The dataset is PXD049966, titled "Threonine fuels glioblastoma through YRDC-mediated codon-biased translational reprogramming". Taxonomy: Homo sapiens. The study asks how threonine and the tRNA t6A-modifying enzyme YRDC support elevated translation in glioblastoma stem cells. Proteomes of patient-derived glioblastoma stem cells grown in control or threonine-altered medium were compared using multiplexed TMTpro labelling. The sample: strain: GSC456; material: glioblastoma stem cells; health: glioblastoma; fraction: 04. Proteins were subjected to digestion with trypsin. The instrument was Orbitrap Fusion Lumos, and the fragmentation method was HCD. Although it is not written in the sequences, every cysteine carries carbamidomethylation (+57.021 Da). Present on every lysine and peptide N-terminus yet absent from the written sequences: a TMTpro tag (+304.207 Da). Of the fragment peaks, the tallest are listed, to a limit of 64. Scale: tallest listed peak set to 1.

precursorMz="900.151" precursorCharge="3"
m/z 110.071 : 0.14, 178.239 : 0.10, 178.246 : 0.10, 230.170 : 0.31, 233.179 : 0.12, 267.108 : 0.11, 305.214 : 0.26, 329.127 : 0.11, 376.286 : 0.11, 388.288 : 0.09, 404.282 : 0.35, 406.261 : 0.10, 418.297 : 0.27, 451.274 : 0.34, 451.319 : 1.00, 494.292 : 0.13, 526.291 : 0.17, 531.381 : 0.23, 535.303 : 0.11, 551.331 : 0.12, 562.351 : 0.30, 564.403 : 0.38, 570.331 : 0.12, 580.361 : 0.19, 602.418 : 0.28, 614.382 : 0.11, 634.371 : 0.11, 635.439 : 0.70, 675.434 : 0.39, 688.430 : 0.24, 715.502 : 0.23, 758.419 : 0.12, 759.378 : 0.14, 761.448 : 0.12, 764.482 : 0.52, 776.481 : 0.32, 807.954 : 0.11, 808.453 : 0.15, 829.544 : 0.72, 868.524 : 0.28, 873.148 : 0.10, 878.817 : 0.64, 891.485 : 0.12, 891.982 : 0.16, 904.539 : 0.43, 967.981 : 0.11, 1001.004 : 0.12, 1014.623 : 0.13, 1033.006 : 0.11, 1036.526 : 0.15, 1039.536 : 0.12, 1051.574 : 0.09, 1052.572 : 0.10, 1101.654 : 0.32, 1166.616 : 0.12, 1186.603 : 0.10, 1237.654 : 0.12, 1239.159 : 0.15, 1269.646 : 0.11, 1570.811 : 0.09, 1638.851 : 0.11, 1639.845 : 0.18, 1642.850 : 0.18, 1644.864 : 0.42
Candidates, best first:
  VSALTQM(+15.99)ESACVSIHEALK: very high
Modifications: oxidation on M7 | Molecular formula: C103[13C]14H198N26[15N]4O37S2 | Monoisotopic mass: 2697.4327 Da | Backbone bonds with an ion: 13 of 18
Fragment matches:
m/z 451.32: y1
m/z 564.40: y2
m/z 635.44: y3
m/z 764.48: y4
m/z 451.27: y5^2+
m/z 1014.62: y6
m/z 1101.65: y7
m/z 551.33: y7^2+
m/z 404.28: b1
m/z 562.35: b3
m/z 675.43: b4
m/z 776.48: b5
m/z 904.54: b6
m/z 1051.57: b7
m/z 967.98: b15^2+
m/z 376.29: a1
m/z 878.82: precursor-CH4SO^3+
m/z 267.11: int(HE)
m/z 110.07: imm(H)
m/z 305.21: intact tag
m/z 1052.57: b7 isotope